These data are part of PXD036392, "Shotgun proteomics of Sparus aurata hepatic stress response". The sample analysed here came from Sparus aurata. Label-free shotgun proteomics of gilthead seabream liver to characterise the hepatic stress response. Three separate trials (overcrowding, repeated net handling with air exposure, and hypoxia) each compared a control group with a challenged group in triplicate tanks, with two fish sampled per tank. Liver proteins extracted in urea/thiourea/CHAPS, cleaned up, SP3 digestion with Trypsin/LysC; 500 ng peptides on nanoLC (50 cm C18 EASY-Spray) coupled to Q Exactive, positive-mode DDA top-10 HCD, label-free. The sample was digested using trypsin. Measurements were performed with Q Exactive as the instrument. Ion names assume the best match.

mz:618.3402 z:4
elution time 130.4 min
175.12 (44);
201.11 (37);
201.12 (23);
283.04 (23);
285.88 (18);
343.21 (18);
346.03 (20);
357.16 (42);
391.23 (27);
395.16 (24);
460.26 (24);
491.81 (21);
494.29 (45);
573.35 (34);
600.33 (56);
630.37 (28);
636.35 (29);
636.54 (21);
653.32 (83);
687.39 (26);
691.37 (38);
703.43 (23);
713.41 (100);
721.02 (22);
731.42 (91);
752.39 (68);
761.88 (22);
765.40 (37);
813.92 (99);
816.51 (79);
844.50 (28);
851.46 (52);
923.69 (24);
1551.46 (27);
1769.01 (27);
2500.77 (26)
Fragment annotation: 175.12 is y1, 357.16 is internal PMQ, 460.26 is b4, 494.29 is y8^2, 573.35 is b5, 600.33 is y10^2, 630.37 is b6, 636.35 is b12^2, 691.37 is y12-NH3^2, 703.43 is a7, 713.41 is b7-H2O, 731.42 is b7, 765.40 is y13^2, 813.92 is y14^2, 816.51 is a8, 844.50 is b8
Peptide call: RFVGLGTLPMQAPDLAVLEMRR
Match probability: 0.90
Modified residues: none; Theoretical neutral mass: 2469.3348 Da; Error: -1.3 ppm; Backbone bonds with an ion: 9 of 21; Protein's organism: Sparus aurata; Neutral mass: 2469.332 Da; Order taken from the database: R1-G4, M10-A12, P13-D14, L15-R21